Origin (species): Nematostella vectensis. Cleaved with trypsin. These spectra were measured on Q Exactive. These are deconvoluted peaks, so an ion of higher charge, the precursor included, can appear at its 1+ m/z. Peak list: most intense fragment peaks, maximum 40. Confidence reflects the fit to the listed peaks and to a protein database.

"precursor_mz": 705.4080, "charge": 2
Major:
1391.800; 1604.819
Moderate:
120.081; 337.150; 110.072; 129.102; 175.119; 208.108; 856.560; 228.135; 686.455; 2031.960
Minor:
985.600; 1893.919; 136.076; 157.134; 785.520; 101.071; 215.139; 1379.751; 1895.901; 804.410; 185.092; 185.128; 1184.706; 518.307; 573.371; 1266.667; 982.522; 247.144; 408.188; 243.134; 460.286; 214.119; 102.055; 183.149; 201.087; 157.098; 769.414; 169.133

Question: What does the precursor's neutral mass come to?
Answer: (m/z − 1.00728) × 2 = 1408.801 Da.

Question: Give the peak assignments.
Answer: y1 = 175.12, y4 = 460.29, y5 = 573.37, y6 = 686.46, y7 = 785.52, y8 = 856.56, y9 = 985.60, y11 = 1184.71, b2-H2O = 208.11, b3-NH3 = 337.15, b4-NH3 = 408.19, a1 = 101.07, imm E = 102.06

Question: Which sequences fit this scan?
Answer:
* QPQAEAVLLALTR	near certain

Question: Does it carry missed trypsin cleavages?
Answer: Missed sites: 0.

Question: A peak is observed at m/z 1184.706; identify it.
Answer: For m/z 1184.706, the assignment is y11: the last 11 residues (QAEAVLLALTR), charge 1+.

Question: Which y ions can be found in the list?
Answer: y1, y4, y5, y6, y7, y8, y9 and y11.

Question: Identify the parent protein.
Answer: G-protein coupled receptors family 1 profile domain-containing protein (NEMVEDRAFT_v1g244471, A7SDA7), residues 672 to 684.